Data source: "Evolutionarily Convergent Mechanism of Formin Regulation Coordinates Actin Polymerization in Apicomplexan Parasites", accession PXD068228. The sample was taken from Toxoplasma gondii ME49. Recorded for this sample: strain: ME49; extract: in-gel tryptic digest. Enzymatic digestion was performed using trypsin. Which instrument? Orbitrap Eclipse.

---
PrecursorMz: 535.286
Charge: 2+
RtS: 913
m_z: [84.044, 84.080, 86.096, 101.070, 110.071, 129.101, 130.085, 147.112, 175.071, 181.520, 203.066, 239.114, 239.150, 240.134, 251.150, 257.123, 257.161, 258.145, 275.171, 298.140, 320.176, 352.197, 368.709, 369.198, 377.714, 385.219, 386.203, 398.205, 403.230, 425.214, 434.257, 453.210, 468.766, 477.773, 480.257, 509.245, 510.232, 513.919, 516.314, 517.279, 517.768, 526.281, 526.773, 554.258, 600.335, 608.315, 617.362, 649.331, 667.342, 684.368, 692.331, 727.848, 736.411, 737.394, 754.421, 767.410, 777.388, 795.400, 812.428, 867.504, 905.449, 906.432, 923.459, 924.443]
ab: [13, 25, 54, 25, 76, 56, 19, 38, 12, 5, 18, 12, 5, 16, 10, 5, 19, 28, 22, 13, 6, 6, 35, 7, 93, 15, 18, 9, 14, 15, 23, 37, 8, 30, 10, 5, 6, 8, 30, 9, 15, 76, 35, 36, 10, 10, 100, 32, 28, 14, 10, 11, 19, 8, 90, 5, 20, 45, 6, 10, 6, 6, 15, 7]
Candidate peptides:
* DSLHTLQQK | 99%
Modified residues: none
Theoretical neutral mass: 1068.5564 Da
Share of listed intensity explained: 91%
Bonds covered: 8 of 8
Taxon: Toxoplasma gondii
Neutral mass: 1068.557 Da
Ions assigned: imm Q-NH3 = 84.044; imm K-NH3 = 84.080; imm L/I = 86.096; imm Q = 101.070; imm H = 110.071; y1-H2O = 129.101; y1-NH3 = 130.085; y1 = 147.112; a2 = 175.071; b2 = 203.066; HT internal = 239.114; LH internal = 251.150; QQ internal = 257.123; y2-H2O = 257.161; y2-NH3 = 258.145; y2 = 275.171; b3-H2O = 298.140; LHT internal = 352.197; y6-H2O(2+) = 368.709; y6-NH3(2+) = 369.198; y6(2+) = 377.714; y3-H2O = 385.219; y3-NH3 = 386.203; b7(2+) = 398.205; y3 = 403.230; a4 = 425.214; y7(2+) = 434.257; b4 = 453.210; y8-H2O(2+) = 468.766; y8(2+) = 477.773; HTLQ internal = 480.257; y4 = 516.314; parent-H2O(2+) = 526.281; parent-NH3(2+) = 526.773; b5 = 554.258; y5-NH3 = 600.335; y5 = 617.362; b6-H2O = 649.331; b6 = 667.342; y6-H2O = 736.411; y6-NH3 = 737.394; y6 = 754.421; a7 = 767.410; b7-H2O = 777.388; b7 = 795.400; y7 = 867.504; b8-H2O = 905.449; b8-NH3 = 906.432; b8 = 923.459